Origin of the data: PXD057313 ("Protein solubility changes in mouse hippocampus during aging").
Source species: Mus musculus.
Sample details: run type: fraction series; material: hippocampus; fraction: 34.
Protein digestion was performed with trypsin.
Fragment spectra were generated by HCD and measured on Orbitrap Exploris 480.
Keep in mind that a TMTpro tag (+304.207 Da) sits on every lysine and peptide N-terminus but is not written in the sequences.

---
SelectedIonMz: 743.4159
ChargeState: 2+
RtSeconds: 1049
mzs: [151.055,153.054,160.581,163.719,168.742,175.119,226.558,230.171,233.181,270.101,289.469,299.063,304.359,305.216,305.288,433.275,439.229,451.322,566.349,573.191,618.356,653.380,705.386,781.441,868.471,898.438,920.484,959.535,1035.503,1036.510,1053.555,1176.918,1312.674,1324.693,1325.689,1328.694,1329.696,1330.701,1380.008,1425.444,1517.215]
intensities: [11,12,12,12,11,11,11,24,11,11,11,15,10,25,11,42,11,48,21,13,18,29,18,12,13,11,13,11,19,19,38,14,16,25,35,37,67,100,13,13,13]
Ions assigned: [(451.32, "y(1) +K"), (566.35, "y(2) +D"), (653.38, "y(3) +S"), (781.44, "y(4) +Q"), (868.47, "y(5) +S"), (1053.56, "y(8) +GGA"), (433.28, "b(1) +Q"), (618.36, "b(4) +GGA"), (705.39, "b(5) +S"), (920.48, "b(7) +QS"), (1035.50, "b(8) +D"), (305.22, "tag ion"), (1036.51, "b(8) isotope")]
Matches:
* QGGASQSDK - confident
Mods: only the fixed ones
Chemical formula: C49[13C]14H106N14[15N]4O22
Source protein: Solute carrier family 2, facilitated glucose transporter member 1 (Slc2a1, P17809)
Precursor neutral mass: 1484.817 Da